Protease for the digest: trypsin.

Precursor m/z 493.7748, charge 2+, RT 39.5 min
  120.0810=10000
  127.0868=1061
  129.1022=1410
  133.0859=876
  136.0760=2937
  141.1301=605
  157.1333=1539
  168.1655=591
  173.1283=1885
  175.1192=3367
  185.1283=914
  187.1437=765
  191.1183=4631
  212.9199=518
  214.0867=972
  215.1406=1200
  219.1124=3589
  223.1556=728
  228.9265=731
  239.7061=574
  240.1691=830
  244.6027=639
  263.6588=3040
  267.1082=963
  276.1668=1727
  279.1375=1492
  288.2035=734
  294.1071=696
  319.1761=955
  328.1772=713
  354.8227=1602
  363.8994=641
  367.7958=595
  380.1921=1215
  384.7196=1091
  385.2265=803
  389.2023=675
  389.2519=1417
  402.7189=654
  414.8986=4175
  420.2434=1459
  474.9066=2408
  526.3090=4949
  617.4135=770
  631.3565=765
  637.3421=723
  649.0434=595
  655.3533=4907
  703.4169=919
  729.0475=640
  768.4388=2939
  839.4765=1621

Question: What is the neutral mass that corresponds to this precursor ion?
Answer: 985.535 Da = 2 × (m/z − 1.00728).

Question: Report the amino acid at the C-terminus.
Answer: Arginine (R)

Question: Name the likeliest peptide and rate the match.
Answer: FAIEHITR
P(correct): 0.99

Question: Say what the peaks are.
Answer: y1 (175.1192), y2 (276.1668), y3 (389.2519), y4 (526.3090), y4^2 (263.6588), y5 (655.3533), y5^2 (328.1772), y6 (768.4388), y6^2 (384.7196), y7 (839.4765), y7^2 (420.2434), b2 (219.1124), y5-H2O (637.3421), y5-H2O^2 (319.1761), a2 (191.1183), int(AI-CO) (157.1333), int(AI) (185.1283), int(IT-CO) (187.1437), int(IT) (215.1406), int(EH) (267.1082), int(IEH) (380.1921), immonium F (120.0810)